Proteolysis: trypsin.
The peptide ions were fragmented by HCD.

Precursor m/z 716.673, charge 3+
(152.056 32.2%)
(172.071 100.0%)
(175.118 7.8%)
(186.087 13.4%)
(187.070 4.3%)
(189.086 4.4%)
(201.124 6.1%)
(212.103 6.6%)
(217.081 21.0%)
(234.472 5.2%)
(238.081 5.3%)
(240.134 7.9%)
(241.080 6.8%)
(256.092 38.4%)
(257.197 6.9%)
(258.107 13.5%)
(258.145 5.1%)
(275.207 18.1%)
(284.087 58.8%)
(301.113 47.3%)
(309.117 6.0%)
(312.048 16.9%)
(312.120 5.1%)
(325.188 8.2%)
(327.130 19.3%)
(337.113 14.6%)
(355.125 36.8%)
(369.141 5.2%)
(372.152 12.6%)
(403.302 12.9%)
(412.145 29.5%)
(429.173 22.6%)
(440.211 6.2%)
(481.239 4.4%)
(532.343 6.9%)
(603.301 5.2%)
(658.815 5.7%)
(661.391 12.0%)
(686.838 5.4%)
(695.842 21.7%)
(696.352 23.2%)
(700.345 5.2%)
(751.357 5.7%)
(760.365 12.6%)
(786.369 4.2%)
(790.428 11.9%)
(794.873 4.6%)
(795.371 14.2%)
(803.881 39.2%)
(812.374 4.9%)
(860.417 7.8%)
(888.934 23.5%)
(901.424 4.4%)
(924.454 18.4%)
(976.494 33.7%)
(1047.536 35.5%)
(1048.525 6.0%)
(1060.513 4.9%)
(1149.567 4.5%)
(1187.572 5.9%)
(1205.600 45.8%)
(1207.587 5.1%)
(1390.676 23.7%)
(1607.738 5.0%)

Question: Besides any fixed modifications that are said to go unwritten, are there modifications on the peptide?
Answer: Yes. Modification(s): carbamylation on the N-terminus.

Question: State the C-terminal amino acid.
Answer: It is lysine (K).

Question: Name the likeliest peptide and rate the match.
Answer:
1. (+43.01)-QEAGISEGQGTAGEEEEKKK, 99%

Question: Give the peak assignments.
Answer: 172.071 = b1; 186.087 = GQ internal; 187.070 = EG internal; 189.086 = SE-CO internal; 201.124 = IS internal; 217.081 = SE internal; 240.134 = EK-H2O internal; 257.197 = y2-H2O; 258.107 = EAG internal; 258.145 = EK internal; 275.207 = y2; 284.087 = b2-NH3; 301.113 = b2; 355.125 = b3-NH3; 372.152 = b3; 403.302 = y3; 412.145 = b4-NH3; 429.173 = b4; 532.343 = y4; 603.301 = y11++; 658.815 = y12-NH3++; 661.391 = y5; 686.838 = y13-H2O++; 695.842 = y13++; 751.357 = y14-H2O++; 760.365 = y14++; 790.428 = y6; 794.873 = y15-H2O++; 795.371 = y15-NH3++; 803.881 = y15++; 860.417 = y16++; 888.934 = y17++; 924.454 = y18++; 976.494 = y8; 1047.536 = y9; 1205.600 = y11; 1390.676 = y13

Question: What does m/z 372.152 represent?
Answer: m/z 372.152 is labelled b3, which refers to the first 3 residues (QEA), charge 1+.

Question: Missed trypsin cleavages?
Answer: No cut occurred after K18 and K19, so the count is 2.

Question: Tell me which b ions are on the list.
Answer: b1, b2, b3 and b4.

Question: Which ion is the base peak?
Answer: m/z 172.071 corresponds to b1, i.e. the first residue (Q), charge 1+.